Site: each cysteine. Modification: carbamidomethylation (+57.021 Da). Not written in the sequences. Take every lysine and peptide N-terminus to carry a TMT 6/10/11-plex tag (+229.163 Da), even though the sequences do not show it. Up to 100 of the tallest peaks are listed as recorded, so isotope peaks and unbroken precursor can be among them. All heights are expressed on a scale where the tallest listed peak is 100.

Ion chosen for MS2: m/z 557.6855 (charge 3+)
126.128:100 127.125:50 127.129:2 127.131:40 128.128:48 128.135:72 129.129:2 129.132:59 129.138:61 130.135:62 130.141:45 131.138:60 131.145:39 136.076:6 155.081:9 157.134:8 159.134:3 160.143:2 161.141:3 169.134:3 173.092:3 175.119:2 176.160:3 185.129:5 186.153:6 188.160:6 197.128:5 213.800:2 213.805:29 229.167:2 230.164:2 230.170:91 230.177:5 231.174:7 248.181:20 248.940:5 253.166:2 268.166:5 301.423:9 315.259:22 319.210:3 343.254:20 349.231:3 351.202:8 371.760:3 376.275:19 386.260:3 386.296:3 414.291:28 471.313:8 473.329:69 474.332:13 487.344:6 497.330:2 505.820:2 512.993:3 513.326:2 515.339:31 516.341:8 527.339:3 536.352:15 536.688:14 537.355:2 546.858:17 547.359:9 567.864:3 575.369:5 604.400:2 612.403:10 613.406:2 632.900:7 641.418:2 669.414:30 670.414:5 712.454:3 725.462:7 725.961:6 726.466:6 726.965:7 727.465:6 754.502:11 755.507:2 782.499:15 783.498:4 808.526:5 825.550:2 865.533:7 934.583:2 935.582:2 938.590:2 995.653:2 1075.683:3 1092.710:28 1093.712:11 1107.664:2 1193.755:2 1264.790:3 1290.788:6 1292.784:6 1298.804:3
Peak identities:
376.275: y1 +K
473.329: y2 +P
371.760: y4^2+ +IR
343.254: b1 +L
414.291: b2 +A
515.339: b3 +T
669.414: b5 +PG
782.499: b6 +L
825.550: y5-64
995.653: y7-64
1092.710: y8-64
1193.755: y9-64
1264.790: y10-64
497.330: b3-18
865.533: b7-64
315.259: a1
386.296: a2
487.344: a3
641.418: a5
754.502: a6
536.352: prec-64^3+
268.166: int(PGL)
230.170: intact tag
126.128: reporter ion
127.125: reporter ion
127.129: reporter ion
127.131: reporter ion
128.128: reporter ion
128.135: reporter ion
129.129: reporter ion
129.132: reporter ion
129.138: reporter ion
130.135: reporter ion
130.141: reporter ion
131.138: reporter ion
131.145: reporter ion
231.174: intact tag isotope
474.332: y2 isotope
516.341: b3 isotope
536.688: prec-64^3+ isotope
670.414: b5 isotope
755.507: a6 isotope
783.498: b6 isotope
1093.712: y8-64 isotope
Peptide: LATPGLM[+15.9949]IRPK
How sure: 99%
Alternative assignments: none
Formula: C70[13C]8H137N17[15N]2O18S
Monoisotopic mass: 1670.0319 Da
Precursor mass error: +1.7 ppm
Organism: Mus musculus
Neutral mass: 1670.035 Da

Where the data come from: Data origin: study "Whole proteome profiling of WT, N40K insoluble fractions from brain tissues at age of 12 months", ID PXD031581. The sample originates from Mus musculus. Conditions of this sample: run type: fraction series; material: hippocampus; time: 12 months of age; extract: RIPA-insoluble fraction (8 M urea, 2% SDS); tmt mix: wild type and N40K transgenic; fraction: 32. The peptides result from digestion with trypsin. Instrument = Q Exactive HF; fragmentation = HCD.